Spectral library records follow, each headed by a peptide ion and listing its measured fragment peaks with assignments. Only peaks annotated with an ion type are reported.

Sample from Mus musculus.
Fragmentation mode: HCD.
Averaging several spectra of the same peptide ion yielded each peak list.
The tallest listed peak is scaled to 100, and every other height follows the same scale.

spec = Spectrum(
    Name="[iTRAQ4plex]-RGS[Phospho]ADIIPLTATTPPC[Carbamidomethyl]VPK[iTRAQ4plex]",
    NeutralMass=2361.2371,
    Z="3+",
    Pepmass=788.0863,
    msms={211.1445: (2, "int. IP"), 294.1804: (3, "int. PLT-18"), 312.1909: (3, "int. PLT"), 372.7152: (2, "y5^2+"), 388.2674: (13, "y2"), 412.6934: (3, "b6^2+"), 421.2390: (95, "y6^2+"), 469.2373: (3, "b7^2+"), 471.7632: (6, "y7^2+"), 517.7614: (5, "b8^2+"), 574.3000: (5, "b9^2+"), 574.8089: (2, "b9^2+ isotope"), 585.3265: (2, "int. PLTATT"), 615.8204: (13, "b10-18^2+"), 624.8259: (6, "b10^2+"), 651.3392: (15, "b11-18^2+"), 660.3416: (6, "b11^2+"), 701.8618: (30, "b12-18^2+"), 704.3920: (4, "y12-18^2+"), 710.8693: (8, "b12^2+"), 713.3965: (11, "y12^2+"), 744.4192: (7, "y5"), 752.3867: (35, "b13-18^2+"), 761.3932: (4, "b13^2+"), 782.0828: (18, "parent-18^3+"), 824.3759: (5, "b6"), 841.4697: (100, "y6"), 937.4625: (39, "b7"), 942.5192: (11, "y7"), 987.9946: (2, "b17^2+"), 1043.5682: (9, "y8"), 1114.6029: (5, "y9"), 1147.5944: (4, "b9"), 1215.6573: (3, "y10"), 1402.7329: (2, "b12-18"), 1503.7689: (16, "b13-18"), 1521.7802: (8, "b13")}
)
Estimated confidence: 99%

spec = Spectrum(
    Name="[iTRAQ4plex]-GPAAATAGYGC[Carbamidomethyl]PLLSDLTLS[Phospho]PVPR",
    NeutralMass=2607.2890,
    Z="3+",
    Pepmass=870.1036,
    msms={133.0432: (30, "Imm-C(cam)"), 136.0757: (79, "Imm-Y"), 175.1190: (20, "y1"), 183.1492: (68, "int. PL-28"), 201.1230: (9, "int. LS"), 211.1441: (50, "int. PL"), 221.0921: (9, "int. GY"), 255.1453: (15, "y2-17"), 272.1717: (64, "y2"), 324.2270: (12, "int. PLL"), 370.2219: (24, "b3"), 413.2646: (6, "a4"), 441.2586: (51, "b4"), 468.2929: (84, "y4"), 512.2962: (47, "b5"), 526.2853: (12, "int. PLLSD"), 537.3156: (38, "y5-98"), 595.3336: (22, "b6-18"), 613.3441: (29, "b6"), 635.2921: (15, "y5"), 650.4006: (33, "y6-98"), 666.3714: (22, "b7-18"), 684.3820: (29, "b7"), 741.4019: (100, "b8"), 748.3746: (9, "y6"), 751.4464: (35, "y7-98"), 849.4192: (9, "y7"), 864.5325: (30, "y8-98"), 876.4727: (15, "a9"), 904.4644: (27, "b9"), 944.4920: (7, "y8-18"), 961.4853: (32, "b10"), 979.5547: (26, "y9-98"), 1066.5901: (67, "y10-98"), 1077.5408: (7, "y9"), 1093.5219: (18, "a11"), 1121.5165: (51, "b11"), 1164.5630: (19, "y10"), 1179.6781: (28, "y11-98"), 1277.6450: (8, "y11"), 1331.6625: (10, "b13"), 1389.8132: (21, "y13-98")}
)
Estimated confidence: 99%